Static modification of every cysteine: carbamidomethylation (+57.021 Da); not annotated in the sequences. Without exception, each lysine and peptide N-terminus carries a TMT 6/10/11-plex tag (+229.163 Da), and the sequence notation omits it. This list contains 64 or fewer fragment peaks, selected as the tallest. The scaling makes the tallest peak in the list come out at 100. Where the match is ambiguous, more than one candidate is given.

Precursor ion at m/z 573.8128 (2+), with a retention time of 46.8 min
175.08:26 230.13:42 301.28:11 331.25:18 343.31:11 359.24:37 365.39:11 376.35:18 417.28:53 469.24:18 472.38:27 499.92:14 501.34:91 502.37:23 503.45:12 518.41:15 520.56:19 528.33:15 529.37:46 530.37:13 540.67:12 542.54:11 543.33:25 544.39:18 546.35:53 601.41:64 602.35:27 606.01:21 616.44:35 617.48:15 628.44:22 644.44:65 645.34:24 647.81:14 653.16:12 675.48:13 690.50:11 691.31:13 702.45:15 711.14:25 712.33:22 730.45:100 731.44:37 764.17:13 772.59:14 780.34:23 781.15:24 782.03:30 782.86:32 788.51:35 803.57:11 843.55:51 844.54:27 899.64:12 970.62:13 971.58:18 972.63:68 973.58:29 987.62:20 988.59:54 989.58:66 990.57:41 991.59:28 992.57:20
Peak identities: 175.08: y1, 331.25: a1, 359.24: b1, 417.28: y3, 472.38: b2, 528.33: y4-H2O, 546.35: y4, 601.41: b3, 602.35: b3 iso1, 675.48: y5, 702.45: a4, 730.45: b4, 731.44: b4 iso1, 788.51: y6, 843.55: b5, 844.54: b5 iso1, 972.63: b6, 973.58: b6 iso1
Rank 1: ELEEIER
Probability correct: 50%
Not ruled out: ELEELER (confidence 50%)

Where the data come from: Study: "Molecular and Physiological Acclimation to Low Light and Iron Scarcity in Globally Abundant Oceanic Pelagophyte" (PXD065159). Taxon: Pelagomonas calceolata. The sample: strain: CCMP1756; material: cells; medium: Aquil synthetic seawater; mixed conditions: iron replete, deplete and resupply at high and low light, day and night, plus pooled reference; fraction: 4. Digestion was done with trypsin. MS2 spectra: CID, acquired on LTQ Orbitrap Velos. Fragment masses are of low resolution, good to about 0.5 m/z.